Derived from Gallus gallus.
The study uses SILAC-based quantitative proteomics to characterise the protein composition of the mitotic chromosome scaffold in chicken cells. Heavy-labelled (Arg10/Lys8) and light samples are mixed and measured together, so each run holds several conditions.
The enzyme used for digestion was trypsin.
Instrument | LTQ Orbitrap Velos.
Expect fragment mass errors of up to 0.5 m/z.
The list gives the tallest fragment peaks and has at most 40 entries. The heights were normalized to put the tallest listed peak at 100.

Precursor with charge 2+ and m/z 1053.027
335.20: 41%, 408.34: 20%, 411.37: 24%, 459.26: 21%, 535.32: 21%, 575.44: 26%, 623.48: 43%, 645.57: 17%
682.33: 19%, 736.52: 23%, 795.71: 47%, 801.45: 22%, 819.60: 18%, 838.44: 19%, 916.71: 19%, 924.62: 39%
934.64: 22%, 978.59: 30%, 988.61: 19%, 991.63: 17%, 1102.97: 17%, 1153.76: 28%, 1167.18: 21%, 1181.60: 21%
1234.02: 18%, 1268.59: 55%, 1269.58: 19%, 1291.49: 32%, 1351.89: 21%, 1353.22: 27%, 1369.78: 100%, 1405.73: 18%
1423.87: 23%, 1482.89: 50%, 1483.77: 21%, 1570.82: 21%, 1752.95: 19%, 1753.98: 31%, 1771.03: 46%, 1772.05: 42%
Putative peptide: SQLFFLTDTQELM[Oxidation]TVSTK [near certain, 99%]
Monoisotopic mass: 2104.0398 Da
Bond coverage: 9 of 17
Protein match: WD repeat domain 75 (WDR75, A0A8V0YHC2)
Location: 677-694
Taxon: Gallus gallus
Precursor neutral mass: 2104.039 Da
Peak annotations:
y3: 335.20
b4-NH3: 459.26
y5: 535.32
b5: 623.48
y6: 682.33
b6: 736.52
y7: 795.71
b7-H2O: 819.60
y8: 924.62
b8-H2O: 934.64
y10: 1153.76
b10: 1181.60
y11: 1268.59
y11 iso1: 1269.58
y12: 1369.78
b12: 1423.87
y13: 1482.89
y13 iso1: 1483.77
b13: 1570.82
b15-H2O: 1752.95
b15-NH3: 1753.98
b15: 1771.03
b15 iso1: 1772.05